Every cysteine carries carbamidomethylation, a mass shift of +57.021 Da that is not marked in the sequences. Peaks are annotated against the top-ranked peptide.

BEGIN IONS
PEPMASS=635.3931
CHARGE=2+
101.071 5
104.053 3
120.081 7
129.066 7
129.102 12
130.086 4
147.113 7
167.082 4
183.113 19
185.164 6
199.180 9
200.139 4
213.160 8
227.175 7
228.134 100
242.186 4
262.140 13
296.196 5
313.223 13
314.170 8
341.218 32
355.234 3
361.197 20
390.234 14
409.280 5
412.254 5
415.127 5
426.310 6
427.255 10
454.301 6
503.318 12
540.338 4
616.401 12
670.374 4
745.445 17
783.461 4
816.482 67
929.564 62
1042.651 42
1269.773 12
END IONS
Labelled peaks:
147.11 → y1 +K
262.14 → y2 +D
390.23 → y3 +K
503.32 → y4 +L
616.40 → y5 +L
745.45 → y6 +E
816.48 → y7 +A
929.56 → y8 +L
1042.65 → y9 +L
129.07 → b2 +GA
228.13 → b3 +V
341.22 → b4 +L
454.30 → b5 +L
129.10 → y1-H2O
130.09 → y1-NH3
101.07 → a2
200.14 → a3
313.22 → a4
426.31 → a5
1269.77 → precursor
185.16 → VL-CO internal
199.18 → LL-CO internal
213.16 → VL internal
227.18 → LL internal
242.19 → LK internal
314.17 → LAE internal
427.26 → LLAE internal
Plausible peptides:
#1 GAVLLAELLKDK	0.99
Chemical formula: C58H104N14O17; Precursor error: +1.0 ppm; Explained intensity: 85%; Cleavages seen: 10 of 11; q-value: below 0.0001; Source protein: aspartate-semialdehyde dehydrogenase (asd, A0A060HJF8); Observed mass: 1268.772 Da

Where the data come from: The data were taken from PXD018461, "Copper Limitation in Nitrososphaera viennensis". The sample was prepared from Nitrososphaera viennensis EN76. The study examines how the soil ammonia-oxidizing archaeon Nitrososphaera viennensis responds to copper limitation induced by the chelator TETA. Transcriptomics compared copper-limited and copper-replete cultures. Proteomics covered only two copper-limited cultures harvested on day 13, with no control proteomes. Conditions of this sample: strain: EN76; material: cells; treatment: copper limitation (TETA chelator); time: 13 days; extract: TRIzol protein extract. Protease: trypsin. The instrument in this experiment was Q Exactive Plus. The peak lists were processed by MaxQuant, which moves fragments of known charge to their 1+ m/z.